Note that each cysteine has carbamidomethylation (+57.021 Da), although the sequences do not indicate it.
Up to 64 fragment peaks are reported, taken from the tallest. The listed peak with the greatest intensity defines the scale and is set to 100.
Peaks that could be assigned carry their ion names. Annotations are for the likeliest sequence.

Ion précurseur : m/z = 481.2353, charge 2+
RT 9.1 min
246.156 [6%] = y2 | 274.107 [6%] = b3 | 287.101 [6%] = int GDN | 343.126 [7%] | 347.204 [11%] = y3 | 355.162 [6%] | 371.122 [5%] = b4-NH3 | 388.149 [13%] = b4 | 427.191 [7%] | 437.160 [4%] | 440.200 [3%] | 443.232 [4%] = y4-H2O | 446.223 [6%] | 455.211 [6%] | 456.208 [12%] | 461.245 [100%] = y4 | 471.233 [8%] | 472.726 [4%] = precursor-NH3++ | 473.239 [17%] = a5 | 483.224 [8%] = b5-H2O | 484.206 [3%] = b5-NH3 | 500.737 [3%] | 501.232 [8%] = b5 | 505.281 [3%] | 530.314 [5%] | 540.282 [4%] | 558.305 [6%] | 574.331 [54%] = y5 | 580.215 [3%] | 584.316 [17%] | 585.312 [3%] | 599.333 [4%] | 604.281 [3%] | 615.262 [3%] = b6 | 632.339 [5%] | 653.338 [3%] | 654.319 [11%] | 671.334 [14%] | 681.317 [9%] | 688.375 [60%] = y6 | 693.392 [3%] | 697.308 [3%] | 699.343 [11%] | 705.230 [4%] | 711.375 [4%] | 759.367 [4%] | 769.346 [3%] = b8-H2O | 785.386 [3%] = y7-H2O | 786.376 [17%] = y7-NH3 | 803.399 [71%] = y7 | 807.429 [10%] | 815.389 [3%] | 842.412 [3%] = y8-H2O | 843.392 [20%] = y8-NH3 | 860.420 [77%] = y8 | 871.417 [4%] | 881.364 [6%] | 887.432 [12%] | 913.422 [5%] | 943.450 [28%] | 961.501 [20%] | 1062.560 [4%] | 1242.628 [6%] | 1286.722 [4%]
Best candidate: TGDNINTAR [0.99]
Precursor mass error: -6.7 ppm; Share of listed intensity explained: 64%; Bond coverage: 7 of 8; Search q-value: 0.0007; Neutral mass: 960.456 Da

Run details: Biological source: Mus musculus. Camk2a+ excitatory neurons in mice were labelled in vivo with a cell-type-specific BONCAT tool (mutant PheRS expressed under Camk2a-Cre), brain regions were dissected, and labelled nascent proteins were enriched and analysed by LC-MS. These runs compare cortex from a BONCAT transgenic mouse with a wild-type background control to identify labelled neuronal proteins. The protease used was trypsin. The peptides were measured on timsTOF Pro.